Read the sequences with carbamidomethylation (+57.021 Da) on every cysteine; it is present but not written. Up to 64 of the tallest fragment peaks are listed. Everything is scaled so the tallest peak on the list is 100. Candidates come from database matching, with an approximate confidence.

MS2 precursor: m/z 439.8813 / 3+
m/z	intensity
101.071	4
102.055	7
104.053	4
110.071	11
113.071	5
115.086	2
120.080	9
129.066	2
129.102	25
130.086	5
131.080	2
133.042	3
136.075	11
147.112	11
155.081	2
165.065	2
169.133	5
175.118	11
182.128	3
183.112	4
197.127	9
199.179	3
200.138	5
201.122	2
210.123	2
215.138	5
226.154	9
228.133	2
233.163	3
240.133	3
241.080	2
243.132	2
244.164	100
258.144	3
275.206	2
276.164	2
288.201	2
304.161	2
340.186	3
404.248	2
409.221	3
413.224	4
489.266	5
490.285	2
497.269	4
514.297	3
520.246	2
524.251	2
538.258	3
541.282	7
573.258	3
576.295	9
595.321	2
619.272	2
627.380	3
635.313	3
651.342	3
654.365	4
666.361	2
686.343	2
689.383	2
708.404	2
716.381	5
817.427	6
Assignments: {"101.071": "imm Q", "110.071": "imm H", "133.042": "imm C(cam)", "136.075": "imm Y", "175.118": "y1", "276.164": "y2", "409.221": "y6(2+)", "413.224": "y3", "524.251": "y4-17", "541.282": "y4", "654.365": "y5", "817.427": "y6"}
Putative peptide: [Acetyl]-ACQVYIQHTR 70%
Observed mass: 1316.622 Da

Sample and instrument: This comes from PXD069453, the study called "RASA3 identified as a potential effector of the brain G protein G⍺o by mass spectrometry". Source species: Mus musculus. Sample conditions: material: whole brain lysate immunoprecipitate; treatment: anti-Gαo IP, GTPγS; dose: 100 µM nucleotide; extract: gel plug in-gel tryptic digest. The digesting enzyme was trypsin. For these measurements the instrument was Q Exactive Plus.